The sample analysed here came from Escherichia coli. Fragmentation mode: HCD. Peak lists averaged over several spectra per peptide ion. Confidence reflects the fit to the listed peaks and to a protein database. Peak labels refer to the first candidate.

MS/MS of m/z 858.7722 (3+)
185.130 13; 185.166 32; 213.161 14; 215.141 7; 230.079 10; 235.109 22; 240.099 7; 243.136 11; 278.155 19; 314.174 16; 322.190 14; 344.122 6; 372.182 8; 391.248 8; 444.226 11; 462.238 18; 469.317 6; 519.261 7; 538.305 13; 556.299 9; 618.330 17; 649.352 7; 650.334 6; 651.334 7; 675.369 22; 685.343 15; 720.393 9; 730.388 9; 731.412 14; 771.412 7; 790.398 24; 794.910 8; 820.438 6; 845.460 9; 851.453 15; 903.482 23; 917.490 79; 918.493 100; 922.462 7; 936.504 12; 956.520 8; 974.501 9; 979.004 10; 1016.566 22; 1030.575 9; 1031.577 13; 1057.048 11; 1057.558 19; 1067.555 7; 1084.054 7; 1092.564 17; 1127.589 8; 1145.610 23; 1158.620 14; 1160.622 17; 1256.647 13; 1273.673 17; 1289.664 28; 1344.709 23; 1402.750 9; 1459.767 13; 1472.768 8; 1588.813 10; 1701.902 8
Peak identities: 185.166 = VL-CO internal, 213.161 = VL internal, 215.141 = EL-CO internal, 235.109 = a2+, 243.136 = EL internal, 278.155 = y2+, 444.226 = b4-H2O+, 462.238 = b4+, 519.261 = b5+, 538.305 = y4+, 618.330 = b6+, 651.334 = b12++, 675.369 = y5+, 731.412 = b7+, 771.412 = y20+++, 790.398 = y6+, 820.438 = y21+++, 845.460 = b8+, 903.482 = y7+, 922.462 = y15++, 974.501 = b9+, 979.004 = y16++, 1016.566 = y8+, 1057.048 = y18++, 1057.558 = y18++ isotope, 1145.610 = y9+, 1256.647 = y10-NH3+, 1273.673 = y10+, 1344.709 = y11+, 1472.768 = y12+
Likeliest peptide: DFKAGVLNEQQAQELIDHFIMK
How sure: 99%
Chemical formula: C115H180N30O35S
Monoisotopic mass: 2573.2948 Da
Share of listed intensity explained: 46%
Cleavages seen: 18 of 21
Organism: Escherichia coli
Order taken from the database: K3-A4, F19-I20, M21-K22